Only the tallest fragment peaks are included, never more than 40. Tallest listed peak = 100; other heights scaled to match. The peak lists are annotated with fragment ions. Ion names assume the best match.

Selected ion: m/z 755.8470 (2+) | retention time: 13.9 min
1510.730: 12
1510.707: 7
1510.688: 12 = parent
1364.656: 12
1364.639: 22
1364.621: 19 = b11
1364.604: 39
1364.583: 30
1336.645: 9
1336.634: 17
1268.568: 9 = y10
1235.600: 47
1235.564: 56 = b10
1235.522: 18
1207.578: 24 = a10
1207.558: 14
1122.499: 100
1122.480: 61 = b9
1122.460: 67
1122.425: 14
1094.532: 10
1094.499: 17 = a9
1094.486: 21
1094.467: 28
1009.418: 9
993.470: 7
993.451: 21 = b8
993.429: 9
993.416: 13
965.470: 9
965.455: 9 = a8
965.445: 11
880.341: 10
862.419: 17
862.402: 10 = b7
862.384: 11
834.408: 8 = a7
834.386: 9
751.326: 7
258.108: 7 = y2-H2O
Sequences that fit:
  LEENRGYMEIEQ 0.99
Calculated monoisotopic mass: 1509.6770 Da
Explained intensity: 30%
Cleavages seen: 6 of 11
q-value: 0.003
Source protein: Keratinocyte-associated transmembrane protein 2 (KCT2, Q8NC54)

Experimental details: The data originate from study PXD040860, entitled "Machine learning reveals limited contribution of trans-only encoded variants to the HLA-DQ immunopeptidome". The sample was taken from Homo sapiens. Experimental condition: run type: fraction series; strain: IHW09084; material: HLA-homozygous B lymphoblastoid cells; medium: RPMI with 15% fetal bovine serum and sodium pyruvate; extract: HLA-DQ-bound peptides (SPVL3 antibody affinity eluate); fraction: RP-HPLC fraction 19. The peptides were not produced by a protease digestion step. Instrument for these spectra: TripleTOF 5600.